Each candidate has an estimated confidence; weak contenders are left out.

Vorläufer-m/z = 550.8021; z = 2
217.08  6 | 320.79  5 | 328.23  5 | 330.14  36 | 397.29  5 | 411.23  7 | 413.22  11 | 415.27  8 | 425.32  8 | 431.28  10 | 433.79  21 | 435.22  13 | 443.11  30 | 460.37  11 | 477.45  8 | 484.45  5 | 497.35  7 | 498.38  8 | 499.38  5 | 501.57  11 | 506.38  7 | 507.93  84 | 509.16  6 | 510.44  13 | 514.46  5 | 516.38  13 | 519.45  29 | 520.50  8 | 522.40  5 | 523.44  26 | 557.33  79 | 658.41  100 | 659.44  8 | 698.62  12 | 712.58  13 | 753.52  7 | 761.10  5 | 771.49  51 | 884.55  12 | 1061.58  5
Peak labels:
m/z 217.08: b2
m/z 320.79: y6-H2O^2
m/z 330.14: b3
m/z 415.27: a4
m/z 425.32: b4-H2O
m/z 433.79: y8-H2O^2
m/z 443.11: y8^2 or b4
m/z 460.37: y4
m/z 516.38: a5
m/z 557.33: y5
m/z 658.41: y6
m/z 659.44: y6 iso1
m/z 753.52: y7-H2O
m/z 771.49: y7
m/z 884.55: y8
Rank 1: TDILTPGQQK
Certainty: confident, 99%
Also possible: none in contention
Modified residues: none | Formula: C47H81N13O17 | Monoisotopic mass: 1099.5873 Da | Backbone bonds with an ion: 5 of 9 | Protein's organism: Mesomycoplasma hyopneumoniae | Observed mass: 1099.590 Da | Order taken from the database: T1-D2, G7-K10

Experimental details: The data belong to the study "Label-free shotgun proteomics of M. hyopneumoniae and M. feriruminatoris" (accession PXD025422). The study's record names Mesomycoplasma hyopneumoniae 232 and Mycoplasma feriruminatoris. Sample details: strain: 232; material: cells; medium: Hayflick medium without glucose with 0.5% sodium pyruvate; time: 48 h growth. Proteins were proteolysed with trypsin. Mass spectrometer LTQ Orbitrap Velos, fragmentation CID. The fragment scans are low resolution (about ±0.5 m/z).